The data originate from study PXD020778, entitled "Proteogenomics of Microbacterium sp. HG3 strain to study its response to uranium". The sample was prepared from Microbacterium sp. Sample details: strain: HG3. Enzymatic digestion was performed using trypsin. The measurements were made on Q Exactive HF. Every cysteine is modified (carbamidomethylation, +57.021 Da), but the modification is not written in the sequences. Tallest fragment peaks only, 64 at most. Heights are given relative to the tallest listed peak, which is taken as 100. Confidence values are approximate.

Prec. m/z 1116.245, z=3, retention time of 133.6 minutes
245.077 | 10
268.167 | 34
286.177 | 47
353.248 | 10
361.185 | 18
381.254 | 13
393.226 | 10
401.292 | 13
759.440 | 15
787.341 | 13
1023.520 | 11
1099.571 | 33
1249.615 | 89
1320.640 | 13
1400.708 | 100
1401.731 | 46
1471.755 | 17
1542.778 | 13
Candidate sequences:
- VVSLQGAIDEWADAVHLAAPGFPQDAATDILR (confidence 0.60)
- another sequence or form (confidence 0.40)
Observed mass: 3345.713 Da
Fragment assignments: int(DE) = 245.077; b3-H2O = 268.167; b3 = 286.177; b4-H2O = 381.254; int(HLAA) = 393.226; y3 = 401.292; y7 = 759.440; y10 = 1099.571; y13 = 1400.708; y14 = 1471.755; y15 = 1542.778